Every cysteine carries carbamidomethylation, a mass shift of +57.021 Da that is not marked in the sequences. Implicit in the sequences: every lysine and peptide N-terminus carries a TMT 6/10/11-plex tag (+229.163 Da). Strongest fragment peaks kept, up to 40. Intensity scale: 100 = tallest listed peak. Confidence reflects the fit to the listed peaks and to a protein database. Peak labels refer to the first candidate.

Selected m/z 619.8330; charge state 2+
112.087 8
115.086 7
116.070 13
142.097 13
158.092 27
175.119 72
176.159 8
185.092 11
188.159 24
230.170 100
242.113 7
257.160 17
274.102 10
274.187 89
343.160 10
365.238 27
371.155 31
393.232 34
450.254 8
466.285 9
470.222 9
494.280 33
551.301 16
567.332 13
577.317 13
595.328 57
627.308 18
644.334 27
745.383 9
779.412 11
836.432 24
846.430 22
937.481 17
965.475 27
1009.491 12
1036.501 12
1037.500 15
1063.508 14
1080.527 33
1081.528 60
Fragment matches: {"175.119": "y1 +R", "274.187": "y2 +V", "644.334": "y6", "745.383": "y7 +T", "846.430": "y8 +T", "393.232": "b1 +Y", "494.280": "b2 +T", "595.328": "b3 +T", "779.412": "b5 +PS", "836.432": "b6 +G", "965.475": "b7 +E", "158.092": "y1-NH3", "257.160": "y2-NH3", "627.308": "y6-NH3", "577.317": "b3-H2O", "365.238": "a1", "466.285": "a2", "567.332": "a3", "937.481": "a7", "185.092": "internal PS", "242.113": "internal PSG", "274.102": "internal SGE", "343.160": "internal TPSG", "371.155": "internal PSGE", "470.222": "internal PSGEV", "112.087": "imm. R-NH3", "230.170": "cleaved tag"}
Candidates:
1. YTTPSGEVR, 99%
Mods: only the fixed ones
Molecular formula: C51[13C]4H88N13[15N]O18
Share of listed intensity explained: 76%
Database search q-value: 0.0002
Measured neutral mass: 1237.651 Da
Residues the ladder does not order: P4-S5

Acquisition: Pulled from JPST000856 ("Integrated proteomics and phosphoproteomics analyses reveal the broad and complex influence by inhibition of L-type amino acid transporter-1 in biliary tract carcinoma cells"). Biological source: Homo sapiens. The sample: strain: KKU-100; material: biliary tract cancer cells; extract: whole proteome. The digestion used trypsin. Instrument used: Q Exactive.